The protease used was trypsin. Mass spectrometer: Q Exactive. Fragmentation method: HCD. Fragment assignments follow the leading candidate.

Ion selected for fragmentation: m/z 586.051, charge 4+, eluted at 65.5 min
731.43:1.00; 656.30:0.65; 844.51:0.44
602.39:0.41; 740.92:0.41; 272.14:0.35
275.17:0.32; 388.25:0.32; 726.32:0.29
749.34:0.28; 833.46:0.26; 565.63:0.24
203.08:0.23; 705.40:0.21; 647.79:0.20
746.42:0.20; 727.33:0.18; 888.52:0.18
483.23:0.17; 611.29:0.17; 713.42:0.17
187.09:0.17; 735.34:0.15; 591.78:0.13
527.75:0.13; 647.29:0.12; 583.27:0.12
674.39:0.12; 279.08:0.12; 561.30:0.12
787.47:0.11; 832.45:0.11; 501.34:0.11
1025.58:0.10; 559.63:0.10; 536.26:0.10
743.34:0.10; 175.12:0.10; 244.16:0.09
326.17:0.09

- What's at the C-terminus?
  K, lysine.

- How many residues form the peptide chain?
  20 residues.

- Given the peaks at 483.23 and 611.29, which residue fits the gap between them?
  Observed 128.06, residue mass 128.06, matched to glutamine (Q).

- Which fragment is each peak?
  275.17 (y3 +GAK), 388.25 (y4 +L), 501.34 (y5 +I), 602.39 (y6 +T), 731.43 (y7 +E), 844.51 (y8 +I), 272.14 (b2 +RD), 483.23 (b4 +PN), 611.29 (b5 +Q), 726.32 (b6 +D), 527.75 (b9++ +KEA), 591.78 (b10++ +Q), 656.30 (b11++ +E), 749.34 (b12++ +W), 713.42 (y7-H2O), 583.27 (b10-NH3++), 647.29 (b11-H2O++), 647.79 (b11-NH3++)

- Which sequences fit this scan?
  - RDPNQDKEAQEWIETILGAK - almost certain, 99%
Apparently also in the isolation window: M[Oxidation]MAAELAHTLLSLGER/3 at m/z 586.97, with 175.12 (y1), 279.08 (b2), 561.30 (y5), 674.39 (y6), 787.47 (y7), 888.52 (y8), 1025.58 (y9)